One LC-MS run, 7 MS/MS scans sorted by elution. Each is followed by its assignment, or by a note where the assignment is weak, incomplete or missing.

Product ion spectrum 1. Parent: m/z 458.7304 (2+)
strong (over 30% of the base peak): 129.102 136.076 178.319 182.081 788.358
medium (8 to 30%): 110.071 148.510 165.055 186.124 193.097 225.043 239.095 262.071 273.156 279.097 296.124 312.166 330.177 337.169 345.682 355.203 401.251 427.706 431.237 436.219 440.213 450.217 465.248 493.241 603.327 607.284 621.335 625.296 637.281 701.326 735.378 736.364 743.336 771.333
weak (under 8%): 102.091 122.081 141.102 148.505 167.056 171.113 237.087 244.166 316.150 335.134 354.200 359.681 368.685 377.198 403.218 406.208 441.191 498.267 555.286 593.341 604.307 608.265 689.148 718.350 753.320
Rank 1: KSGKGYNY
Reliability: very strong, 98%
Annotated peaks:
| m/z | ion |
|---|---|
| 136.076 | imm Y |
| 788.358 | y(7) |
| 182.081 | y(1) |
| 701.326 | y(6) |
| 621.335 | b(6) |
| 771.333 | y(7)-NH3 |
| 279.097 | y(2)-NH3 |
| 296.124 | y(2) |
| 273.156 | b(3) |
| 450.217 | parent-NH3++ |
| 401.251 | b(4) |
| 603.327 | b(6)-H2O |
| 330.177 | internal-SGKG |
| 735.378 | b(7) |
| 359.681 | b(7)-NH3++ |
| 593.341 | a(6) |
| 718.350 | b(7)-NH3 |
| 406.208 | internal-GKGY |
| 604.307 | b(6)-NH3 |
| 335.134 | internal-GYN |

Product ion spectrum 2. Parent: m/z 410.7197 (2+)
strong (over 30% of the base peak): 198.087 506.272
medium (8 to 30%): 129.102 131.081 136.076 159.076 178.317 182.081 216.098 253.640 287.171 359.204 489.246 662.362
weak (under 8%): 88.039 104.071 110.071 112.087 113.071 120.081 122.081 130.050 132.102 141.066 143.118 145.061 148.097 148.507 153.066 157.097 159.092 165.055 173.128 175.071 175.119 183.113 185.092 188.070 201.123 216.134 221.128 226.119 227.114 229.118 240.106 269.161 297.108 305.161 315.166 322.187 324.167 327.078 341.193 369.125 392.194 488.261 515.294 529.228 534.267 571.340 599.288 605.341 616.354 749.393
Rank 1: ASGVPSRF
Reliability: strong, 95%
Annotated peaks:
| m/z | ion |
|---|---|
| 506.272 | y(4) |
| 198.087 | b(3)-H2O |
| 662.362 | y(6) |
| 129.102 | internal-GV-CO |
| 287.171 | a(4) |
| 131.081 | a(2) |
| 489.246 | y(4)-NH3 |
| 159.076 | b(2) |
| 253.640 | y(4)++ |
| 216.098 | b(3) |
| 141.066 | b(2)-H2O |
| 341.193 | internal-PSR |
| 120.081 | imm F |
| 749.393 | y(7) |
| 488.261 | y(4)-H2O |
| 305.161 | y(2)-NH3 |
| 322.187 | y(2) |
| 145.061 | internal-SG |
| 605.341 | y(5) |
| 185.092 | internal-PS |
| 315.166 | b(4) |
| 157.097 | internal-GV |
| 392.194 | y(3)-NH3 |
| 112.087 | imm R-NH3 |

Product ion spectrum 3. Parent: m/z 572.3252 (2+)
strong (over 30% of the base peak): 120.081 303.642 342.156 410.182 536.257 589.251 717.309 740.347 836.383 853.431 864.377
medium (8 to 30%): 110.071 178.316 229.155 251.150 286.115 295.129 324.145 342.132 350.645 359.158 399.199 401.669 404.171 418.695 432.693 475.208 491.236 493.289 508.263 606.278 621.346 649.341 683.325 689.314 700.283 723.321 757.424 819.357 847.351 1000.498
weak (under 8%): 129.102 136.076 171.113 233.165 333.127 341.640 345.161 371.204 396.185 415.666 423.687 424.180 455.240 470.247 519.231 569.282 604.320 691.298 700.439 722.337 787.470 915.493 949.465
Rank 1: ASPTSPKVFPL
Reliability: strong, 90%
Annotated peaks:
| m/z | ion |
|---|---|
| 120.081 | imm F |
| 229.155 | y(2) |
| 493.289 | y(9)++ |
| 787.470 | y(7) |
| 700.439 | y(6) |
| 915.493 | b(9) |

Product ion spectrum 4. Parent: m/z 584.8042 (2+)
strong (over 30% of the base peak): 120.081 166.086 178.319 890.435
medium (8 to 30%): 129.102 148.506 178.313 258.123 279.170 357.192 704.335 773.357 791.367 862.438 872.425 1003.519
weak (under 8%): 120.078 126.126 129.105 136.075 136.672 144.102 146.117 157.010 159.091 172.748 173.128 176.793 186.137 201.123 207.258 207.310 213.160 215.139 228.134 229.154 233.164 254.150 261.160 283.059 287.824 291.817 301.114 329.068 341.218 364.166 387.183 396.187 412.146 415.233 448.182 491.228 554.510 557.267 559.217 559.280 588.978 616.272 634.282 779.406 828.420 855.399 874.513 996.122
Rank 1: KQDGQFSVLF
Reliability: very strong, 99%
Annotated peaks:
| m/z | ion |
|---|---|
| 890.435 | b(8) |
| 120.081 | imm F |
| 166.086 | y(1) |
| 279.170 | y(2) |
| 773.357 | b(7)-H2O |
| 791.367 | b(7) |
| 872.425 | b(8)-H2O |
| 1003.519 | b(9) |
| 862.438 | a(8) |
| 704.335 | b(6) |
| 213.160 | internal-VL |
| 301.114 | internal-QDG |
| 557.267 | b(5) |
| 387.183 | b(7)-H2O++ |
| 779.406 | y(7)-H2O |
| 261.160 | y(2)-H2O |
| 396.187 | b(7)++ |
| 448.182 | internal-DGQF |

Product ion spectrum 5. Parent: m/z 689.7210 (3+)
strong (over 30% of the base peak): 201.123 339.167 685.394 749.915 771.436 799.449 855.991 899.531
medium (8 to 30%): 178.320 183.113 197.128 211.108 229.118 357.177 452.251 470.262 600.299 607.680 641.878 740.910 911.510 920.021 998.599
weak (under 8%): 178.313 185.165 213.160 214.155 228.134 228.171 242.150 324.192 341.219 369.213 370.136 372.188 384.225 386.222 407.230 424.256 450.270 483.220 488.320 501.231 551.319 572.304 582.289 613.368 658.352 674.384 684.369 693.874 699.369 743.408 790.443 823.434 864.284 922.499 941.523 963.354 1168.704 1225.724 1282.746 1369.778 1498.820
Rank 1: not identified

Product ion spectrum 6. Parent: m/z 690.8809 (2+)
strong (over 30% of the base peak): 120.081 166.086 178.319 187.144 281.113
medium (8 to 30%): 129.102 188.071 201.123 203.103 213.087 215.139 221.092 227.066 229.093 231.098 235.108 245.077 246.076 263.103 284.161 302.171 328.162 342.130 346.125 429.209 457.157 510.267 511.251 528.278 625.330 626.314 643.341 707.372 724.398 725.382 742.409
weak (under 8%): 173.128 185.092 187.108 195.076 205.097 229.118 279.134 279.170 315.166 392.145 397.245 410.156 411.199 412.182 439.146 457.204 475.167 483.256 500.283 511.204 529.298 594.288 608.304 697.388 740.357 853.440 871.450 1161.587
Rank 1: no reliable match

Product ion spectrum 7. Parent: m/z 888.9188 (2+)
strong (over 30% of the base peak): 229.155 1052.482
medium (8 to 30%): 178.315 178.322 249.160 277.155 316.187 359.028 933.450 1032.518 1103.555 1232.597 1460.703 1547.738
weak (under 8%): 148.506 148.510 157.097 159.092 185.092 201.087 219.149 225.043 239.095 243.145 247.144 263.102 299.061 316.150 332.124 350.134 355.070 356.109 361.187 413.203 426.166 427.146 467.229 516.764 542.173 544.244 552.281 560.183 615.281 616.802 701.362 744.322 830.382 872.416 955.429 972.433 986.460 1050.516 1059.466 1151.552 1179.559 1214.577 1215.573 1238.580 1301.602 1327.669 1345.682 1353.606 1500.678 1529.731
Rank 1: LYFDSVPTSREC[Carbamidomethyl]VGF
Reliability: strong, 90%
Annotated peaks:
| m/z | ion |
|---|---|
| 1052.482 | y(9) |
| 249.160 | a(2) |
| 277.155 | b(2) |
| 1353.606 | y(12) |
| 426.166 | internal-YFD |
| 1238.580 | y(11) |
| 1500.678 | y(13) |
| 1151.552 | y(10) |
| 350.134 | internal-FDS |
| 332.124 | internal-FDS-H2O |
| 955.429 | y(8) |

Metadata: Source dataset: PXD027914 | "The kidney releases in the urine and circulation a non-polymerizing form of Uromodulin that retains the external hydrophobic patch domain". Sample organism: Homo sapiens. Sample details: method: Orbitrap Fusion Lumos, chymotrypsin digest, EThcD. The protease here was chymotrypsin. Method used for fragmentation: HCD.